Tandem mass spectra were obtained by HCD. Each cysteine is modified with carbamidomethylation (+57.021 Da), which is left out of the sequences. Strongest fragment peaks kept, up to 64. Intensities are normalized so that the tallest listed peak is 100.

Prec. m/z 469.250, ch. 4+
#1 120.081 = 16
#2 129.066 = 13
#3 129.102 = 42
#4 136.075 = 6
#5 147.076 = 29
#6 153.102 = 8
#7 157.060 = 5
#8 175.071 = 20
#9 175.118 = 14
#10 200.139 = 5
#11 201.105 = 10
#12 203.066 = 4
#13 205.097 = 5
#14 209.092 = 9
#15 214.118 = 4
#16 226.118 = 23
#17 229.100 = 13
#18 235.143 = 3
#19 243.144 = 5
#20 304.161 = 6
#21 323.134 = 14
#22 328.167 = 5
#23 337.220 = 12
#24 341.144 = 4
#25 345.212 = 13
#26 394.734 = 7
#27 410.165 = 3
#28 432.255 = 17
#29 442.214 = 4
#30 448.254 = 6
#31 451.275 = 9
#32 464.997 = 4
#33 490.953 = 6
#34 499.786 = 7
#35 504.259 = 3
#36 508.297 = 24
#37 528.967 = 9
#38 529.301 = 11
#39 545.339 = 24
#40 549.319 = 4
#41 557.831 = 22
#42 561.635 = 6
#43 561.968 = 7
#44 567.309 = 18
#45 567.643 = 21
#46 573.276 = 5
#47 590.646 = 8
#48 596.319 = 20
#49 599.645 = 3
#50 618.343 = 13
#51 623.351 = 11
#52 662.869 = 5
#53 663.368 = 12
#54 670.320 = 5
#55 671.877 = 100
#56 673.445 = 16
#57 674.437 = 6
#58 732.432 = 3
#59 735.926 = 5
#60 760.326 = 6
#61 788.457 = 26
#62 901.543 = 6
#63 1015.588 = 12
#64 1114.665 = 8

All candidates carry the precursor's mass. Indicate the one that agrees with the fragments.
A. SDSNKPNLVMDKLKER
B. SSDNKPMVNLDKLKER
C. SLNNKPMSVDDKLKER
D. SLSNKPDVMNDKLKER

B fits best. The matched b and y ions number 16 for A, 23 for B, 9 for C and 9 for D.

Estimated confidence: firm, 99%
Assignments:
a2: 147.08
b2-H2O: 157.06
b2: 175.07
y1: 175.12
PM-CO internal: 201.11
SD internal: 203.07
VN internal: 214.12
PM internal: 229.10
NK internal: 243.14
y2: 304.16
PMV internal: 328.17
y5++: 337.22
y6++: 394.73
y3: 432.26
PMVN internal: 442.21
y11+++: 448.25
y7++: 451.28
precursor-NH3++++: 465.00
y12+++: 490.95
y8-NH3++: 499.79
y8++: 508.30
y13+++: 528.97
y13+++ 13C: 529.30
y4: 545.34
y9-NH3++: 549.32
y9++: 557.83
y14+++: 567.31
y14+++ 13C: 567.64
y15+++: 596.32
y10++: 623.35
y11-H2O++: 662.87
y11-NH3++: 663.37
PMVNLD internal: 670.32
y11++: 671.88
y12++: 735.93
b7: 760.33
y6: 788.46
y7: 901.54
y8: 1015.59
y9: 1114.67